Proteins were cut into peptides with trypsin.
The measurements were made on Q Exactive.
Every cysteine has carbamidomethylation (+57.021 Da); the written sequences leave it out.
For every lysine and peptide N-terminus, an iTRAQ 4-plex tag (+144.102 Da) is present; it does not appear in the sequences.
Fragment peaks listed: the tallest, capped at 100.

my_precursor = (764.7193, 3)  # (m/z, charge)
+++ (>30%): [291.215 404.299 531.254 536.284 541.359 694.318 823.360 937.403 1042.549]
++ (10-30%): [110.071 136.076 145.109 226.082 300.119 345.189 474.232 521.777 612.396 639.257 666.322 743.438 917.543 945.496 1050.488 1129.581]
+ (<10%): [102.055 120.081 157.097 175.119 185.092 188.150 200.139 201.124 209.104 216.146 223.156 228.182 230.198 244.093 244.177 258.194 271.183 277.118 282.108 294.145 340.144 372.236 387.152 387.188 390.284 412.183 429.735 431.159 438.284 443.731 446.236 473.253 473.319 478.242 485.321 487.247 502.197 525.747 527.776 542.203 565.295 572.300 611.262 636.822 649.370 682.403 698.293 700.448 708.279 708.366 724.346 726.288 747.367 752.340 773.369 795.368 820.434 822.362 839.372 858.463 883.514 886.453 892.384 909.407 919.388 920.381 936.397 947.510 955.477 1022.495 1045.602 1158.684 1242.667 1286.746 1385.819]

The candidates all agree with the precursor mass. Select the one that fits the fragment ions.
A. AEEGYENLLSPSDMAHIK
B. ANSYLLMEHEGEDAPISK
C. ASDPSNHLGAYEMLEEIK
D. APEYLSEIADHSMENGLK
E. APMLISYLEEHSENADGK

A, namely AEEGYENLLSPSDMAHIK. Matched b and y ions: 23 for A, 2 for B, 3 for C, 3 for D and 2 for E.

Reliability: high, 99%
Identified fragments:
mz,ion
937.403,b7
291.215,y1
823.360,b6
404.299,y2
694.318,b5
531.254,b4
541.359,y3
1042.549,y8
1050.488,b8
666.322,a5
474.232,b3
136.076,imm Y
1129.581,y9
145.109,tag ion
639.257,internal-PSDMAH
612.396,y4
743.438,y5
300.119,internal-PSD
521.777,y8++
110.071,imm H
345.189,b2
226.082,internal-EN-H2O
945.496,y7
909.407,a7
858.463,y6
502.197,internal-PSDMA
216.146,b1
244.093,internal-EN
102.055,imm E
271.183,y3++
920.381,b7-NH3
473.253,y7++
340.144,internal-MAH
565.295,y9++
185.092,internal-SP
1242.667,y10
387.152,internal-SPSD
157.097,internal-SP-CO
1022.495,a8
795.368,a6
919.388,b7-H2O
282.108,internal-PSD-H2O
429.735,y6++
209.104,internal-AH
188.150,a1
431.159,internal-PSDM
201.124,internal-LS
446.236,a3